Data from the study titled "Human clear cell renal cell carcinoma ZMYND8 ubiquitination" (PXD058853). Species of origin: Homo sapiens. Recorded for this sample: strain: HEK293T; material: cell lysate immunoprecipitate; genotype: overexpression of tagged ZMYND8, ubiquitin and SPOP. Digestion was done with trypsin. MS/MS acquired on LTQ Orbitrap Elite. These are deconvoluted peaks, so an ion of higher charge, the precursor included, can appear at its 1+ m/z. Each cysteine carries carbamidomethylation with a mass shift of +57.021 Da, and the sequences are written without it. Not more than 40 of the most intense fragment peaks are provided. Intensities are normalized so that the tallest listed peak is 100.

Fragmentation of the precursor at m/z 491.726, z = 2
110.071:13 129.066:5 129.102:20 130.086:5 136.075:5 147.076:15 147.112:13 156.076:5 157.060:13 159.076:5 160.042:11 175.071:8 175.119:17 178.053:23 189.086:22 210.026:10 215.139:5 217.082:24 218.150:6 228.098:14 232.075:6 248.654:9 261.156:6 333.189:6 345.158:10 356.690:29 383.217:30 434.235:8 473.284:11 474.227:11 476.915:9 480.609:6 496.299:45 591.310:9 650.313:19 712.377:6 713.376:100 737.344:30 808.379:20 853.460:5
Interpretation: SSASSETGTR, near certain
Species: Homo sapiens
Cleavage: one end was not made by the enzyme
Marked peaks: 175.119 [y1], 333.189 [y3], 434.235 [y4], 650.313 [y6], 737.344 [y7], 808.379 [y8], 175.071 [b2], 157.060 [b2-H2O], 228.098 [b3-H2O], 147.076 [a2]